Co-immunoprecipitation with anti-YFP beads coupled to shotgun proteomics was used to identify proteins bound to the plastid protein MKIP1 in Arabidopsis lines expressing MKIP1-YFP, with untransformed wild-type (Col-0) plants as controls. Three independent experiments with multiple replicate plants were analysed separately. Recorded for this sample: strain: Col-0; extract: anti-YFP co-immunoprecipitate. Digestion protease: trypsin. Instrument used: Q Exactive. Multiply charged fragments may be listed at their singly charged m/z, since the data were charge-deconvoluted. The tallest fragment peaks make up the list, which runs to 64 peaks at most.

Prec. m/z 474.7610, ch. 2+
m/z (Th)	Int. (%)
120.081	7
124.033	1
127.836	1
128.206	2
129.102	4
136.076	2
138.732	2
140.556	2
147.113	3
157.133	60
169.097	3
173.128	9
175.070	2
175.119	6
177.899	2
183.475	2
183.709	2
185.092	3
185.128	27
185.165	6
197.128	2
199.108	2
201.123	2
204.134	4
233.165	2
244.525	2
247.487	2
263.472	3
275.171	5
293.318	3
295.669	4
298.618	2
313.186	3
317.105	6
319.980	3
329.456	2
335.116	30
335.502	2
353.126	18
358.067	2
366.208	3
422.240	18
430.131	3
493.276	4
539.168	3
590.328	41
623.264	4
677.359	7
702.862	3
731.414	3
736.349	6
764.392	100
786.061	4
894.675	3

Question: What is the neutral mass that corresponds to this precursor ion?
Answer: 947.507 Da = 2 × (m/z − 1.00728).

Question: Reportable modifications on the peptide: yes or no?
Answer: No reportable modification.

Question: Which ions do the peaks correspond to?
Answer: 764.392 -> y8 | 157.133 -> a2 | 590.328 -> y6 | 185.128 -> b2 | 422.240 -> y4 | 173.128 -> internal LS-CO | 120.081 -> imm F | 677.359 -> y7 | 275.171 -> y3 | 204.134 -> y2 | 295.669 -> y6(2+) | 493.276 -> y5 | 129.102 -> y1-H2O | 147.113 -> y1 | 185.092 -> internal SP | 169.097 -> internal PA | 201.123 -> internal LS | 175.070 -> internal SS

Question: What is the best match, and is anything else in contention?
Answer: ALSSPAFAGK
How sure: near certain, 99%

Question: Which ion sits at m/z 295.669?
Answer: For m/z 295.669, the assignment is y6(2+): the last 6 residues (PAFAGK), charge 2+.

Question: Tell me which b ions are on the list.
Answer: b2.